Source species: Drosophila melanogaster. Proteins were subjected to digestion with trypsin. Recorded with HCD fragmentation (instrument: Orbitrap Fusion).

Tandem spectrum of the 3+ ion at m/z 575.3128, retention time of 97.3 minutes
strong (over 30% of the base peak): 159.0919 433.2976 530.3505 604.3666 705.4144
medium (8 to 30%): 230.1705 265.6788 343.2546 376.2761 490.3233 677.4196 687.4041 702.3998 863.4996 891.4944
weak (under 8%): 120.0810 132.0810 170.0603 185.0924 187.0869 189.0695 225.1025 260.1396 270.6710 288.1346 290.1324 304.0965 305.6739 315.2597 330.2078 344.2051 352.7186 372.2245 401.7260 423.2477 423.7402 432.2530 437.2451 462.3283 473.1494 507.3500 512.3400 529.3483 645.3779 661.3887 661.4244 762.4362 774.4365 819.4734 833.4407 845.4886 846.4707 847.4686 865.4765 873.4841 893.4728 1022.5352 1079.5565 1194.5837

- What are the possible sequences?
  (+229.16)-IFNTWMGDPGK(+229.16)
Confidence: 99%

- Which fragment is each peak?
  {"120.08": "imm(F)", "159.09": "imm(W)", "189.07": "int(MG)", "230.17": "intact tag", "260.14": "int(TW-CO)", "265.68": "y3^2+", "288.13": "int(TW)", "304.10": "int(MGD)", "315.26": "a1", "343.25": "b1", "376.28": "y1", "433.30": "y2", "462.33": "a2", "490.32": "b2", "512.34": "y3-H2O", "530.35": "y3", "604.37": "b3", "645.38": "y4", "677.42": "a4", "687.40": "b4-H2O", "702.40": "y5", "705.41": "b4", "833.44": "y6", "863.50": "a5", "873.48": "b5-H2O", "891.49": "b5", "1022.54": "b6", "1079.56": "b7", "1194.58": "b8"}

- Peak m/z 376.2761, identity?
  Identity of m/z 376.2761: y1 - the last residue (K), charge 1+.

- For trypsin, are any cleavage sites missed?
  None.